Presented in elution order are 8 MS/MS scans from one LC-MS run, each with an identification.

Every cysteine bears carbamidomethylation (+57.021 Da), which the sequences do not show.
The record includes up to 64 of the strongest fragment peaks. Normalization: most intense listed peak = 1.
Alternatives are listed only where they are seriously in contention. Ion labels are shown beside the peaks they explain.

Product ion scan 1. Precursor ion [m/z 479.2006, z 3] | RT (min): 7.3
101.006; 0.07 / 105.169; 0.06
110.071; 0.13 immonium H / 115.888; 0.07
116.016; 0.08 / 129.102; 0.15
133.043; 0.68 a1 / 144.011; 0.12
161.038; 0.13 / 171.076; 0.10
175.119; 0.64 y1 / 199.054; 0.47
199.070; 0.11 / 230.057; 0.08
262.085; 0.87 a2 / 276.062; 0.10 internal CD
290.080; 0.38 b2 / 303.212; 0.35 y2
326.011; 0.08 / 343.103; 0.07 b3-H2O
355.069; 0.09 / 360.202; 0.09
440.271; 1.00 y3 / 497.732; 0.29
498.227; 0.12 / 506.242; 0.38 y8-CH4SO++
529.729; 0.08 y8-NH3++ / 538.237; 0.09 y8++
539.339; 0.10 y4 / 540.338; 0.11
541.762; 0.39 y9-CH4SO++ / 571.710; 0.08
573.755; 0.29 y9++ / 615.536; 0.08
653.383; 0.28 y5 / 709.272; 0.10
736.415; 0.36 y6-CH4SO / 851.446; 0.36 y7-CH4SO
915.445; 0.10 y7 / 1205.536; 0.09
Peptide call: CEACDM(+15.99)NVHKR
Chance of being right: 0.99
Monoisotopic mass: 1434.5802 Da

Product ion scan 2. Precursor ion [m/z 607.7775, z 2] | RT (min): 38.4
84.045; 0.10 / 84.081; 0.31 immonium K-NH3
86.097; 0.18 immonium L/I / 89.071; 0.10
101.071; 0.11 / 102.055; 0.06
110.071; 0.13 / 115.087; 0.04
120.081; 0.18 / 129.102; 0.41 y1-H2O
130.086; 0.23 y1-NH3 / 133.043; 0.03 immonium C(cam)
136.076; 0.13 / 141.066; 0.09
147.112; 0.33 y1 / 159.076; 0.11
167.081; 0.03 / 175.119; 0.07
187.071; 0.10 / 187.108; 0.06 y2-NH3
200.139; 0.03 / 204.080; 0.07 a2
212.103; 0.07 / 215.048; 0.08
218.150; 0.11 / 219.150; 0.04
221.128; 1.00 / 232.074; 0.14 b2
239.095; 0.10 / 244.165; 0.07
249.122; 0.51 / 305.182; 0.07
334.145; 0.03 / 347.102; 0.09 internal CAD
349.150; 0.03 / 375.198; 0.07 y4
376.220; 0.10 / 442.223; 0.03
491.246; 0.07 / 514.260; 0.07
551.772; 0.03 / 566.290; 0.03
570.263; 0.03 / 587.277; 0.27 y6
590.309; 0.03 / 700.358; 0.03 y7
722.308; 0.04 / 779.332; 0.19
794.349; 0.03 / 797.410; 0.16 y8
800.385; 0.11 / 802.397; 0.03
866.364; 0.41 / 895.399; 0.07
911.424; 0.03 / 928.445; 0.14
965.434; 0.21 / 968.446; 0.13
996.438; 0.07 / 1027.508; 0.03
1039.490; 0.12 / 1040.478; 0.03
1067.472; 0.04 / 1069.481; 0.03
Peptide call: ACADPLPDNGGK
Chance of being right: 0.95
Monoisotopic mass: 1213.5397 Da
Another precursor seems to contribute: TFVSGACDASAK, charge 2, m/z 607.28; its peaks: y2 218.150, b2 249.122, y3 305.182, y4 376.220, y5 491.246, y7 722.308, y8 779.332, y9 866.364, y10 965.434

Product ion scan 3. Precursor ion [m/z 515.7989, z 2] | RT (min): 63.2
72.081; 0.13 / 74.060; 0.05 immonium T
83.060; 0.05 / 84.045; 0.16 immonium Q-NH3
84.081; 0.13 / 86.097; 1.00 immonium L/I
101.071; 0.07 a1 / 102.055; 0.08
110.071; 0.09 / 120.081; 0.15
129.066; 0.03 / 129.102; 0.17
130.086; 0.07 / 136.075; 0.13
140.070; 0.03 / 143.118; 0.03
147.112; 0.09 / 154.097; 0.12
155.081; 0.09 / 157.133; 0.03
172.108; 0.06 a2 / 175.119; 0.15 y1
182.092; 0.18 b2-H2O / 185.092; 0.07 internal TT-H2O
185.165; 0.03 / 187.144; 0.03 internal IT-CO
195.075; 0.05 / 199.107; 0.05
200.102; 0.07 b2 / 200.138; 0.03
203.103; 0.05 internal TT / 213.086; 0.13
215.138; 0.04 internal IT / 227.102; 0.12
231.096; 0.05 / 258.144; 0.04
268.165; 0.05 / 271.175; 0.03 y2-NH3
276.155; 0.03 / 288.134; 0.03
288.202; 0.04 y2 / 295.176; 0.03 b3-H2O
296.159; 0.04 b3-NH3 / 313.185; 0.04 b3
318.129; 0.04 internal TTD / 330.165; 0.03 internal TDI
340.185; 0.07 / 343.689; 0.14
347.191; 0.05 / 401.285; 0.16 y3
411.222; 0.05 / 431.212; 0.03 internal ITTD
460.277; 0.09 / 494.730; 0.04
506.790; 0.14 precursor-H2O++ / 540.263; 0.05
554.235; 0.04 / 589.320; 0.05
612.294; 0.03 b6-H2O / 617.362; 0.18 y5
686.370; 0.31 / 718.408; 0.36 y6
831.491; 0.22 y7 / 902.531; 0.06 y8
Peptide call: QAITTDIIR
Chance of being right: 0.99
Monoisotopic mass: 1029.5819 Da

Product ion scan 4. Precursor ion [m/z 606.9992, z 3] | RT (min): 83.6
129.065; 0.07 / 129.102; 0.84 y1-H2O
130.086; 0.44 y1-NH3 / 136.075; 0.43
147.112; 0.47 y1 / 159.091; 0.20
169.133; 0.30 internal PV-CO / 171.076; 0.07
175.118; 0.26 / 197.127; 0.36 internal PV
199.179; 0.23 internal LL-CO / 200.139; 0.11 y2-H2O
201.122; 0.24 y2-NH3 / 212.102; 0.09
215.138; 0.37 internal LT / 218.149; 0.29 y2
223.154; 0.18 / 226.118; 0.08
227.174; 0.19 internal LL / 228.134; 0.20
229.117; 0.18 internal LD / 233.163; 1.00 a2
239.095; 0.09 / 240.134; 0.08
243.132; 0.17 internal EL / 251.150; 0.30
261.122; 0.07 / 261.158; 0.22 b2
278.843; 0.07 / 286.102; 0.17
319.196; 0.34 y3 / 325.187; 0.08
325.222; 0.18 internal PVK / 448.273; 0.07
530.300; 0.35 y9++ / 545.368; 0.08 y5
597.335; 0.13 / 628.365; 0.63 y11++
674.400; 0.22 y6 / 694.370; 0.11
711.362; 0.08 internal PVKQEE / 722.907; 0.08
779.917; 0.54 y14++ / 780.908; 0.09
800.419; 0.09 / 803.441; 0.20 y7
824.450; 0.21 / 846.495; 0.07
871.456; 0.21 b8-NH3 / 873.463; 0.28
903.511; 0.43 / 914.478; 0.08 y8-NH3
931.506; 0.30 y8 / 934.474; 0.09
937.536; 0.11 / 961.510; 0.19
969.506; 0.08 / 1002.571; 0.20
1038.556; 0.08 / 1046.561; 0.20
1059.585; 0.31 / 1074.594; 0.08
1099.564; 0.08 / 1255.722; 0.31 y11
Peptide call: FLDSTPVKQEELLTAK
Chance of being right: 0.99
Monoisotopic mass: 1817.9775 Da

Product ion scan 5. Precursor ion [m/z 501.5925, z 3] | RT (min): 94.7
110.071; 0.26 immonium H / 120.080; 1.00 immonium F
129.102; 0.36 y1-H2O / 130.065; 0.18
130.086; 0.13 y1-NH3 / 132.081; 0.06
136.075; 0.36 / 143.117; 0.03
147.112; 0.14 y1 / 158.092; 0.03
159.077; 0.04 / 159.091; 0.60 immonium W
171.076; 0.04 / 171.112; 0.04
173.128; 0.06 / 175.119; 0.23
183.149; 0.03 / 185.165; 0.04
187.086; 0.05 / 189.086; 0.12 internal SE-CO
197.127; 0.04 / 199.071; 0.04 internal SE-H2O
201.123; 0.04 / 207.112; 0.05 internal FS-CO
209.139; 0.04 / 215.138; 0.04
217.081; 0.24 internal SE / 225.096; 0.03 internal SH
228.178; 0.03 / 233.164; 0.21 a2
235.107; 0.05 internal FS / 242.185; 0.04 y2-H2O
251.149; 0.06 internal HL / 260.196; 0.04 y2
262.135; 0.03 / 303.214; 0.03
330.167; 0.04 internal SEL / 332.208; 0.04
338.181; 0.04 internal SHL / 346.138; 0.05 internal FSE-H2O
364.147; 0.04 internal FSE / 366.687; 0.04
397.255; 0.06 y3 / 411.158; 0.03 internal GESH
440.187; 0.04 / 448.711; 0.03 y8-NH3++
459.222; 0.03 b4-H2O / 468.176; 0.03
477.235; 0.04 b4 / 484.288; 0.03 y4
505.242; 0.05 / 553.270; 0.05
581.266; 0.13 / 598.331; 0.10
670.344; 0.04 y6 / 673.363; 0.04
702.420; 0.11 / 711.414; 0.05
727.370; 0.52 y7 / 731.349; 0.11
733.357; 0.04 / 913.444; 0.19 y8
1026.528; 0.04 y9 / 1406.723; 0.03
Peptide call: LFSELWGGESHLK
Chance of being right: 0.99
Monoisotopic mass: 1501.7565 Da

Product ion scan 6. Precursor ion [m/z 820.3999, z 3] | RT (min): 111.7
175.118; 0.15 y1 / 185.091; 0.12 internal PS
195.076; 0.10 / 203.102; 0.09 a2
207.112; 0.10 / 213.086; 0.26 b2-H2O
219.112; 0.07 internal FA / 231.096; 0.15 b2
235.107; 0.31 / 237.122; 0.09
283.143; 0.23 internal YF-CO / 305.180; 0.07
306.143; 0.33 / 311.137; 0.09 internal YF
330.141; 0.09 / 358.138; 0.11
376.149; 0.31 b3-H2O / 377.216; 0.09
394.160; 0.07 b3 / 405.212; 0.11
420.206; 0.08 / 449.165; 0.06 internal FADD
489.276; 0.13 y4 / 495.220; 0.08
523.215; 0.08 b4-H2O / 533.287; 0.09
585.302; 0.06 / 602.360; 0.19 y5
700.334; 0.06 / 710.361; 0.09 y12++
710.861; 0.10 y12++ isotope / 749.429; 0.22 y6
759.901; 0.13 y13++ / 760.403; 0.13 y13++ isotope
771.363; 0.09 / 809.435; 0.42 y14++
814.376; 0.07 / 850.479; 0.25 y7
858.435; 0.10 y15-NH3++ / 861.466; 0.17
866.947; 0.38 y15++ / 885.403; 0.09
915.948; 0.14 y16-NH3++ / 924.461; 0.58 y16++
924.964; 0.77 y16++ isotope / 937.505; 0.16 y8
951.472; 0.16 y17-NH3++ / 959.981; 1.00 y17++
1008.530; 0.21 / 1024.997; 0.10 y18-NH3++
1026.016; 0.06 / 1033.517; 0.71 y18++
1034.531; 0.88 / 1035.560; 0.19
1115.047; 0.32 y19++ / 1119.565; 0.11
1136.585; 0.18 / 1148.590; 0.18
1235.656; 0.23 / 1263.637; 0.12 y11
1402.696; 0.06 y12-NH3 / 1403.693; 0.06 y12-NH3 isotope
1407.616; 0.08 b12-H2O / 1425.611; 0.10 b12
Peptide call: ETYFADDVVRDNPSTFINTVR
Chance of being right: 0.99
Monoisotopic mass: 2458.1765 Da

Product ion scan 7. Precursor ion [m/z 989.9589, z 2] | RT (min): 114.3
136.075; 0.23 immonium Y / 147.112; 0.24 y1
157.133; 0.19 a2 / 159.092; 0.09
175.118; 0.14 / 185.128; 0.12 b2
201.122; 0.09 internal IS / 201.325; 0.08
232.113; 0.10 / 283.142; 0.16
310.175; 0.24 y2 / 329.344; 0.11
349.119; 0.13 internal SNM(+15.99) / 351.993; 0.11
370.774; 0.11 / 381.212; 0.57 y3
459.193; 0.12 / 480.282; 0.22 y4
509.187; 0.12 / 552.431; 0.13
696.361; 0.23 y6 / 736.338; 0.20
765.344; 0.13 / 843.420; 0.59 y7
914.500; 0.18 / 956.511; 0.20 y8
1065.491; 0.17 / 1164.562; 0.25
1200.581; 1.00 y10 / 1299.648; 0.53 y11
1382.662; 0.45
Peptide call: AISNM(+15.99)M(+15.99)VDEIFSEVAYK
Chance of being right: 0.99
Monoisotopic mass: 1977.9064 Da

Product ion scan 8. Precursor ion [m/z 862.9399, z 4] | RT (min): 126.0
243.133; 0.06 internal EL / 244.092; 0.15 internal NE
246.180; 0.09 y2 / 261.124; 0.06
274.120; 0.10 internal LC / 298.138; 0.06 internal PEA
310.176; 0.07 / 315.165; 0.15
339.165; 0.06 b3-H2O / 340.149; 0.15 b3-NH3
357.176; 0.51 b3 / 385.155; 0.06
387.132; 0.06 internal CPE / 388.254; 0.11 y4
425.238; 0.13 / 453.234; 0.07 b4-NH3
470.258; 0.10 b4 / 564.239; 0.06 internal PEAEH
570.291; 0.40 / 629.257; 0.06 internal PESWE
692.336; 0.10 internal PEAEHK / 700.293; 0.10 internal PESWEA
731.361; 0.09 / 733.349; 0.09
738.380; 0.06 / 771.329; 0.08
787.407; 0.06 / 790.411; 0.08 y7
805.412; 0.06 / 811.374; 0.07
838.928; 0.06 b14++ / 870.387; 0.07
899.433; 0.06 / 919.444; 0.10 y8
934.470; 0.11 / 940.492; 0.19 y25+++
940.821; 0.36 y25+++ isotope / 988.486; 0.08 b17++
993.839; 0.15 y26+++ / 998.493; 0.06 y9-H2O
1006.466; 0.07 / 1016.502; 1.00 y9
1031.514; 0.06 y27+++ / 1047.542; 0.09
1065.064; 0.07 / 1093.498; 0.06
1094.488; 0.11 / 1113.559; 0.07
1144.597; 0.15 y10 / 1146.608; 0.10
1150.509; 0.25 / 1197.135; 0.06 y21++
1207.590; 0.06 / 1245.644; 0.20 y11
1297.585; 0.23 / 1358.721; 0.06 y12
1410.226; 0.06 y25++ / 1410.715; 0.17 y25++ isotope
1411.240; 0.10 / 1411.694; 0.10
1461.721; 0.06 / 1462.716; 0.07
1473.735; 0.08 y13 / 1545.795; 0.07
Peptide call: LNELCPEAEHKLEIVEADLTKPESWEAAVK
Chance of being right: 0.90
Monoisotopic mass: 3447.7232 Da

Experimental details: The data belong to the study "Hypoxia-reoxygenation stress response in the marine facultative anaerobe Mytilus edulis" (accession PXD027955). The sample originates from Mytilus edulis. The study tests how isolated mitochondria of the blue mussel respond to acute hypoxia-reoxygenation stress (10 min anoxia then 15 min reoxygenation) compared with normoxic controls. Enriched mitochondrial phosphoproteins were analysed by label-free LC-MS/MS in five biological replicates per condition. The sample: material: digestive gland mitochondria; extract: phosphoprotein enrichment; treatment: normoxic control. Proteins were digested with trypsin. The spectra were recorded on Q Exactive.